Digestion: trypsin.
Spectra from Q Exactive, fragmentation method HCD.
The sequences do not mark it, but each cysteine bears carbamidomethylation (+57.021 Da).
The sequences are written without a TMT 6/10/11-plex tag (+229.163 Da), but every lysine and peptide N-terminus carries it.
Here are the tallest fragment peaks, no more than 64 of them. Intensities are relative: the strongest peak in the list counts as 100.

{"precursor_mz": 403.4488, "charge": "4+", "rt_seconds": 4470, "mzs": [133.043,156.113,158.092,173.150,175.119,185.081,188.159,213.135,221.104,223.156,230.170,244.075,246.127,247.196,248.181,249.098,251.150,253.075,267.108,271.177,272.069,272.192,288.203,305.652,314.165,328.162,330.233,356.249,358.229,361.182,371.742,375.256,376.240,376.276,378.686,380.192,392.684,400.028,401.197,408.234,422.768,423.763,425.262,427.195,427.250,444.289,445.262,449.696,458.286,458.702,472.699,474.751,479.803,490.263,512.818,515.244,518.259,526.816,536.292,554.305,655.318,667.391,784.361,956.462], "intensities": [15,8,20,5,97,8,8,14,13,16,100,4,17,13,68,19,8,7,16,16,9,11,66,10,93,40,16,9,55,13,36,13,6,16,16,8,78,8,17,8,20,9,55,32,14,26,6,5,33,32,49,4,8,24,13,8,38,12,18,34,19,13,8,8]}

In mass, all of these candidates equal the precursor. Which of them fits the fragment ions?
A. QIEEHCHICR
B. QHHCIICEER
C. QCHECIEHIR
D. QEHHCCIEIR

C; QCHECIEHIR. Totals of matched b and y ions: 2 for A, 2 for B, 14 for C and 3 for D.

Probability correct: 0.99
Fragment matches: 175.119 [y1]; 288.203 [y2]; 425.262 [y3]; 213.135 [y3++]; 554.305 [y4]; 667.391 [y5]; 956.462 [y7]; 358.229 [b1]; 518.259 [b2]; 655.318 [b3]; 328.162 [b3++]; 784.361 [b4]; 392.684 [b4++]; 472.699 [b5++]; 158.092 [y1-NH3]; 271.177 [y2-NH3]; 408.234 [y3-NH3]; 536.292 [y4-H2O]; 330.233 [a1]; 490.263 [a2]; 223.156 [int. HI-CO]; 249.098 [int. HE-H2O]; 251.150 [int. HI]; 267.108 [int. HE]; 380.192 [int. IEH]; 133.043 [C(cam) immonium]; 230.170 [whole tag]